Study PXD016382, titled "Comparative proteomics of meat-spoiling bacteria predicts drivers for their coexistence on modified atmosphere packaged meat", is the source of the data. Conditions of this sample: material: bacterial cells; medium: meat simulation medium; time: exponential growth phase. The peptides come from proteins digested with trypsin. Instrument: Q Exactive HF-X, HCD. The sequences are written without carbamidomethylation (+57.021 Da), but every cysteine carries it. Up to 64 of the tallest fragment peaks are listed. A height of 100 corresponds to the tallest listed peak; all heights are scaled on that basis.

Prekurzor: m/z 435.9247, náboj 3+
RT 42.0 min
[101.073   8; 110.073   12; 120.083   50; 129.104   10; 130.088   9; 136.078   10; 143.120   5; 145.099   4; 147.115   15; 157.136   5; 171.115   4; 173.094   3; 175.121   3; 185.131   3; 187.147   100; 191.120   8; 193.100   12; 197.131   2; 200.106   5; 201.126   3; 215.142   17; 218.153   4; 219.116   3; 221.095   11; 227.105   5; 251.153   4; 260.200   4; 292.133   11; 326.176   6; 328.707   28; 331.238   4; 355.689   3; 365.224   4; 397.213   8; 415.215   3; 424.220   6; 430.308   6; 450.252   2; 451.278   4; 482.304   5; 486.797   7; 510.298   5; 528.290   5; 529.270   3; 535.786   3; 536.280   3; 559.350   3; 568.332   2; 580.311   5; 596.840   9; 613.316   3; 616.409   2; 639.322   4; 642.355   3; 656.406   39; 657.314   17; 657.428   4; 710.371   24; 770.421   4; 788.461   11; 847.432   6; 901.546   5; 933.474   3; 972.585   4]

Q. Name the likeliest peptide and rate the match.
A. IGYALGDKDIIK - 99%

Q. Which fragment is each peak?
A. 147.115: y1 | 260.200: y2 | 187.147: y3²⁺ | 616.409: y5 | 788.461: y7 | 901.546: y8 | 451.278: y8²⁺ | 972.585: y9 | 486.797: y9²⁺ | 568.332: y10²⁺ | 596.840: y11²⁺ | 171.115: b2 | 933.474: b9 | 129.104: y1-H2O | 130.088: y1-NH3 | 143.120: a2 | 292.133: GYA internal | 136.078: imm. Y
Probably co-isolated: TLPEVALK, 2+, precursor 435.77. Ions: 215.142: b2 | 331.238: y3 | 430.308: y4 | 559.350: y5 | 656.406: y6